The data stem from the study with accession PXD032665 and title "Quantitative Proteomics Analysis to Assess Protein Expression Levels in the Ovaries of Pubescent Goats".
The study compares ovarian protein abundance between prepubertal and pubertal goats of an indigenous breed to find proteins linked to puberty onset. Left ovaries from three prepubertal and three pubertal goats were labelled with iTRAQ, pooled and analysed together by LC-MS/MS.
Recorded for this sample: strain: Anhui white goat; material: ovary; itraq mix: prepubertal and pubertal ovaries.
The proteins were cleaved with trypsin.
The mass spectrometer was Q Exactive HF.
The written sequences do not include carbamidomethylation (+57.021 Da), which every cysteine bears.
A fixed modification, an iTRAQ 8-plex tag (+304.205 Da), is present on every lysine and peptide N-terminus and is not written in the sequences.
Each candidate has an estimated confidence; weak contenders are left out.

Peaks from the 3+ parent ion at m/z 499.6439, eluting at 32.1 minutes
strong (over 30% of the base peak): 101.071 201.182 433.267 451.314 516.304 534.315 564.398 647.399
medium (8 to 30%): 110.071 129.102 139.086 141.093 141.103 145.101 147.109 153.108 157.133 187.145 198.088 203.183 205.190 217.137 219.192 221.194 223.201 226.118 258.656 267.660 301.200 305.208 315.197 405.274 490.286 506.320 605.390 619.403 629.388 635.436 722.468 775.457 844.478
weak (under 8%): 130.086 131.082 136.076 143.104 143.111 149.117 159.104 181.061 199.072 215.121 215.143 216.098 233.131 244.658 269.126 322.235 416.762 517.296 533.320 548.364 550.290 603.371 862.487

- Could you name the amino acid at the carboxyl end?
  Lysine (K)

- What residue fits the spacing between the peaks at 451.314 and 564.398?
  The distance between the peaks is 113.084, which fits the residue mass of leucine or isoleucine (L/I), 113.084.

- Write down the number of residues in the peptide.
  It has 8 residues.

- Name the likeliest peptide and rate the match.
  * QTLQSAIK 0.99

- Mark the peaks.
  101.071 -> imm(Q); 198.088 -> int. QS-H2O; 216.098 -> int. QS; 305.208 -> whole tag; 405.274 -> a(1); 416.762 -> y(5)-H2O 2+; 433.267 -> b(1); 451.314 -> y(1); 506.320 -> a(2); 516.304 -> b(2)-H2O; 534.315 -> b(2); 564.398 -> y(2); 619.403 -> a(3); 629.388 -> b(3)-H2O; 635.436 -> y(3); 647.399 -> b(3); 722.468 -> y(4); 775.457 -> b(4); 844.478 -> b(5)-H2O; 862.487 -> b(5)

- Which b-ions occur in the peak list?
  b1, b2, b3, b4 and b5.